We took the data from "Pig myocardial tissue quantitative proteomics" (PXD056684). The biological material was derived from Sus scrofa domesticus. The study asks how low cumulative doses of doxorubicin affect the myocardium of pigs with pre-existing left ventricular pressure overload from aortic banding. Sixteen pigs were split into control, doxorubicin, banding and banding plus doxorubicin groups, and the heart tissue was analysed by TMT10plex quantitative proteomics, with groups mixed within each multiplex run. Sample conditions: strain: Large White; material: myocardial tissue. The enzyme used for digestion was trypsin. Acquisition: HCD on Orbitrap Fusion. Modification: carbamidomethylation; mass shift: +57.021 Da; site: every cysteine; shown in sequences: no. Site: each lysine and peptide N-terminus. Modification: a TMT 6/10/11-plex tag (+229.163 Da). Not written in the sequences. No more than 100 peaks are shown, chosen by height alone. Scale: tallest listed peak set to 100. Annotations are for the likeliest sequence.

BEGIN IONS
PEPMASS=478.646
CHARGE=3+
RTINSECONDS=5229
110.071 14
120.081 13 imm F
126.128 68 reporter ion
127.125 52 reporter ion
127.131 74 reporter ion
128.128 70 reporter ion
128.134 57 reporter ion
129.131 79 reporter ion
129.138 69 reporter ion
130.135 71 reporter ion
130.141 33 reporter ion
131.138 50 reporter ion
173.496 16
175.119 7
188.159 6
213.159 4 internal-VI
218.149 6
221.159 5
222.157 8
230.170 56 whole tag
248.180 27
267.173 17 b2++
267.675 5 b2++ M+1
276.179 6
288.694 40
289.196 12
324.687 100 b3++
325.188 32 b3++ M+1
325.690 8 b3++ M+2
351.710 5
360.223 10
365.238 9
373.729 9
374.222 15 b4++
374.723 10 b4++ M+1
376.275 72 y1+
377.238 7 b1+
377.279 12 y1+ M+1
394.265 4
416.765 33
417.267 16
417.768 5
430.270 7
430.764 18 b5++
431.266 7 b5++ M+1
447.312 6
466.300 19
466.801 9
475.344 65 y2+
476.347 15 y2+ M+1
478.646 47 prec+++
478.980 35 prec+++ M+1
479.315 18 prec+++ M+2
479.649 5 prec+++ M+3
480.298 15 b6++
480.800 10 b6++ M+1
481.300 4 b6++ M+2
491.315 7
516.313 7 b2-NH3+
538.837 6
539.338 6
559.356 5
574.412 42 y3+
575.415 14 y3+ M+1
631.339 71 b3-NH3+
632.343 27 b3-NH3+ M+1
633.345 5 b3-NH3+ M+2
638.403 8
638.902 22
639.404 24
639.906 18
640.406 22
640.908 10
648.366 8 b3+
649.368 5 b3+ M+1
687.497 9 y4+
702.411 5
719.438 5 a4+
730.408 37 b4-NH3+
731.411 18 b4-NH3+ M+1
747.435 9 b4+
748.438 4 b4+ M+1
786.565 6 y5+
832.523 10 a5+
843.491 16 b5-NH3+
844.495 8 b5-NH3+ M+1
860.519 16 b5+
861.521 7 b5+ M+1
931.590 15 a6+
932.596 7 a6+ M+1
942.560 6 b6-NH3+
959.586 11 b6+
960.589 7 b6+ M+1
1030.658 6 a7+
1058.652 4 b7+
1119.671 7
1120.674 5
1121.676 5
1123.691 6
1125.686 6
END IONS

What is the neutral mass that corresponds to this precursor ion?
1432.916 Da = 3 × (m/z − 1.00728).

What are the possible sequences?
FRDVIVVK
How sure: firm
Alternatives: none

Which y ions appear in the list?
y1, y2, y3, y4 and y5.

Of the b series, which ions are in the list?
b1, b2, b3, b4, b5, b6 and b7.

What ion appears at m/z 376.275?
Ion y1+ is the peak at m/z 376.275: the last residue (K), charge 1+.